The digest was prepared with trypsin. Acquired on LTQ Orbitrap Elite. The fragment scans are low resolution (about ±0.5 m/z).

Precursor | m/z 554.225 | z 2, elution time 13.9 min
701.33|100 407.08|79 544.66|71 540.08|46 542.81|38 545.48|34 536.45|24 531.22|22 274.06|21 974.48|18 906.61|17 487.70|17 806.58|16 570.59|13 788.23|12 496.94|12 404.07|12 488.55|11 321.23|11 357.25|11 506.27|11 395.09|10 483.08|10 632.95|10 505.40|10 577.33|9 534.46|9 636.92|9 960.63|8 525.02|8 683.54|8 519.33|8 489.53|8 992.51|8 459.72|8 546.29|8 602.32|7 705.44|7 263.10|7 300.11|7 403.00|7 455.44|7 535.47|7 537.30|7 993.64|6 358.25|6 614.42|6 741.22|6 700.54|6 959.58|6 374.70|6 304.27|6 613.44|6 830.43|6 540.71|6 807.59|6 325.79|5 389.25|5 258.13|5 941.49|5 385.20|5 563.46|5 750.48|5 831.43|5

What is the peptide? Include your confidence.
DSAEQAVSGED
How sure: 0.99
Alternatives: nothing close

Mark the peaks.
- 263.10: y2
- 407.08: y4
- 506.27: y5
- 577.33: y6
- 705.44: y7
- 992.51: y10
- 274.06: b3
- 403.00: b4
- 531.22: b5
- 602.32: b6
- 701.33: b7
- 788.23: b8
- 974.48: b10
- 389.25: y4-H2O
- 385.20: b4-H2O
- 993.64: y10 iso1